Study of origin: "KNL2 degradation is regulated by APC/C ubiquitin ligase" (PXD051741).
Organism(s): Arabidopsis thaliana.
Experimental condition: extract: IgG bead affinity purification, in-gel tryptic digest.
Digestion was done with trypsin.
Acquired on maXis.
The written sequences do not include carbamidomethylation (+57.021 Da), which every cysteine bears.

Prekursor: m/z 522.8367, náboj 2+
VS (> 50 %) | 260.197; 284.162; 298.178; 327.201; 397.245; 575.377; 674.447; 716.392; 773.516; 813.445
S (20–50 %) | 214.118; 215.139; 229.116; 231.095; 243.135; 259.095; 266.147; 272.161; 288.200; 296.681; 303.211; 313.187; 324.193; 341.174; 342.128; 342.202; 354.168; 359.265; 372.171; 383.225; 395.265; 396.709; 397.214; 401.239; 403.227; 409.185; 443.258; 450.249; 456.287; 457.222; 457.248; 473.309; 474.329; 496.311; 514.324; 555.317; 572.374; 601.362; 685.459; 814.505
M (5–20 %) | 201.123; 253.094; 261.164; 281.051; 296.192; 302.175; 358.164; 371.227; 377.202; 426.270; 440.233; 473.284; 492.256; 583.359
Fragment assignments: y2 +LK at 260.197; y4 +TL at 474.329; y5 +T at 575.377; y6 +V at 674.447; y7 +V at 773.516; b3 +TAV at 272.161; b4 +V at 371.227; parent-17^2 at 514.324
Top hit: TAVVVTTLLK
Est. probability: 99%
Formula: C48H89N11O14; Theoretical neutral mass: 1043.6590 Da; Bonds covered: 5 of 9; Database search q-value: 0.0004; Precursor neutral mass: 1043.659 Da
Probably co-isolated: VEELVNVLK, 2+, precursor 521.81. Ions: b3 at 358.164; y3 at 359.265; y4 at 473.309; y5 at 572.374; y6 at 685.459; y7 at 814.505